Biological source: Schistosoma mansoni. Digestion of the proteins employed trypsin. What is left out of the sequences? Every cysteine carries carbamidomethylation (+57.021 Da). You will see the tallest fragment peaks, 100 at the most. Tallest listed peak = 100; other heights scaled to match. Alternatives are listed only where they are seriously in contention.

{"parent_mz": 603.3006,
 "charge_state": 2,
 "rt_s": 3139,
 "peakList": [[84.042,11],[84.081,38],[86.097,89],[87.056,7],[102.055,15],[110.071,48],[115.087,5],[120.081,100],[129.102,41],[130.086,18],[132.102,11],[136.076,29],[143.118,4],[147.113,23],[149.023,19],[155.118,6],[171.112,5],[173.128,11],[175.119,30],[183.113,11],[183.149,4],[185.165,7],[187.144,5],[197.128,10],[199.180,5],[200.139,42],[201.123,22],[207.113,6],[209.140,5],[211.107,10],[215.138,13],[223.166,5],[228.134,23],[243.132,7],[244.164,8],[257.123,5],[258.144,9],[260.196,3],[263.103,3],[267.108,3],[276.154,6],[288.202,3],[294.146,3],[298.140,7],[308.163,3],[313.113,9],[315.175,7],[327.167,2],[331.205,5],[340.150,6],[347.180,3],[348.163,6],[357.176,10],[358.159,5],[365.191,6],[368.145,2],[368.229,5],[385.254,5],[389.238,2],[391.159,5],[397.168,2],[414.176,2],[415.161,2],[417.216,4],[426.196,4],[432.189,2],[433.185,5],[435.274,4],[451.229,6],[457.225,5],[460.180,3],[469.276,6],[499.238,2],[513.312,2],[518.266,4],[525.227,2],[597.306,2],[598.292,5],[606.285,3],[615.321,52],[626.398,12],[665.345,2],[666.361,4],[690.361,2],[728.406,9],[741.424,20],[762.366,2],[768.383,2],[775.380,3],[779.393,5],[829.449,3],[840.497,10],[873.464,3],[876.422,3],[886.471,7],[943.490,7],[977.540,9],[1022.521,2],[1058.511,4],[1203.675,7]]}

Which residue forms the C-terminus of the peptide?
Arginine, symbol R.

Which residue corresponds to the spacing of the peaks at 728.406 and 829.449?
Observed 101.043, residue mass 101.048, matched to threonine (T).

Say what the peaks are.
y1 175.119, y4 417.216, y5 518.266, y6 615.321, y6^2 308.163, y7 728.406, y8 829.449, y9 886.471, y10 943.490, y11 1058.511, b2 263.103, y6-18 597.306, y6-17 598.292, b5-18 460.180, internal PTGA 327.167, imm L/I 86.097, imm N 87.056, imm F 120.081

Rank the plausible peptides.
  FN[+0.9840]GGTLPTGANR (0.99)

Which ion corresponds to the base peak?
Peak m/z 120.081 -> imm F: the immonium ion of phenylalanine.

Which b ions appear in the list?
b2.

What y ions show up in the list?
y1, y4, y5, y6, y7, y8, y9, y10 and y11.